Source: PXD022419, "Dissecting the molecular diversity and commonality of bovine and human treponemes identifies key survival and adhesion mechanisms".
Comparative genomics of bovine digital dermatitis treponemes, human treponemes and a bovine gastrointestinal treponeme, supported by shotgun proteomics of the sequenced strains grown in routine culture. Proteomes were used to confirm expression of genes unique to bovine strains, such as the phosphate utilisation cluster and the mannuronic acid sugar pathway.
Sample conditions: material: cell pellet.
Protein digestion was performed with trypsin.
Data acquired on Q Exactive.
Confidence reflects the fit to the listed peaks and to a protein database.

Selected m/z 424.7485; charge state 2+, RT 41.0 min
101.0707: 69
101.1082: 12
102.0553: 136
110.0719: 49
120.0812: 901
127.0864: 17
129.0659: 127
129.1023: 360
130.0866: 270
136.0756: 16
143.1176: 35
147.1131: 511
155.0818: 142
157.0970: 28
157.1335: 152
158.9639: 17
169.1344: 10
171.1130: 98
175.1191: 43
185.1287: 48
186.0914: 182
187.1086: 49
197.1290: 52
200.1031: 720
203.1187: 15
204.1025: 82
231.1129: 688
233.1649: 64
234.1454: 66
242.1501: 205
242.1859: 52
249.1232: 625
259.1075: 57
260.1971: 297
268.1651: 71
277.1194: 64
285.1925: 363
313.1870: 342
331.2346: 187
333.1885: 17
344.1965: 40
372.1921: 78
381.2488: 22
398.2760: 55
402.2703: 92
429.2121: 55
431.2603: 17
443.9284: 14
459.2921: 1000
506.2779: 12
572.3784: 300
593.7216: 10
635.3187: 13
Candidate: EFIGAAIK
Posterior probability: 0.99
Modified residues: none
Formula: C40H65N9O11
Monoisotopic mass: 847.4804 Da
Precursor mass error: +2.5 ppm
Share of listed intensity explained: 76%
Backbone bonds with an ion: 6 of 7
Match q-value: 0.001
Residues whose order the peaks leave open: E1-F2
Fragment matches: int. GA-28 (101.0707); Imm-K (101.1082); a1 (102.0553); Imm-F (120.0812); int. GA (129.0659); y1-18 (129.1023); y1-17 (130.0866); int. IG-28 (143.1176); y1 (147.1131); int. AI-28 (157.1335); int. IG (171.1130); int. AI (185.1287); int. GAA (200.1031); int. IGA (242.1501); y2-18 (242.1859); a2 (249.1232); b2-18 (259.1075); y2 (260.1971); b2 (277.1194); int. IGAA (313.1870); y3 (331.2346); b3-18 (372.1921); y4 (402.2703); b4-18 (429.2121); y5 (459.2921); y6 (572.3784)